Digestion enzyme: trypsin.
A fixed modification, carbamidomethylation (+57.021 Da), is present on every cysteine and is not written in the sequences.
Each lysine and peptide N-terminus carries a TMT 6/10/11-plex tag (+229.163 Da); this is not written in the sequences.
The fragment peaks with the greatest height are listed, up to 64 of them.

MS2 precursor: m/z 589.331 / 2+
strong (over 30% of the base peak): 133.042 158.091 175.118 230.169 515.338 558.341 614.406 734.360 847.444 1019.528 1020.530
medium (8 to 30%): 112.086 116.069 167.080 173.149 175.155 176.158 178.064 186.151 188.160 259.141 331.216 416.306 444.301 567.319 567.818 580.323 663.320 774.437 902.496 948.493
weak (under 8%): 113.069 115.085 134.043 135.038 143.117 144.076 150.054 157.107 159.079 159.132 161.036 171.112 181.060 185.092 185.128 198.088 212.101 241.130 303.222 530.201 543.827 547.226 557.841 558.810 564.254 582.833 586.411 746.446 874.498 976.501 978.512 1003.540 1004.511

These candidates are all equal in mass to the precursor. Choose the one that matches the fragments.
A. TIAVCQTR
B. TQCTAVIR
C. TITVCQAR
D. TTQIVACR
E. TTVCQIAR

(A)

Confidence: 99%
Peak identities:
mz,ion
175.12,y1+
230.17,tag ion
614.41,b4+
515.34,b3+
133.04,imm(C(cam))
158.09,y1-NH3+
734.36,y6+
847.44,y7+
774.44,b5+
444.30,b2+
259.14,y2-NH3+
663.32,y5+
331.22,b1+
580.32,prec-H2O++
902.50,b6+
112.09,imm(R-NH3)
416.31,a2+
547.23,y4-NH3+
746.45,a5+
1003.54,b7+
564.25,y4+
185.13,int(IA)
171.11,int(AV)
143.12,int(AV-CO)
586.41,a4+
157.11,y1-H2O+
303.22,a1+
874.50,a6+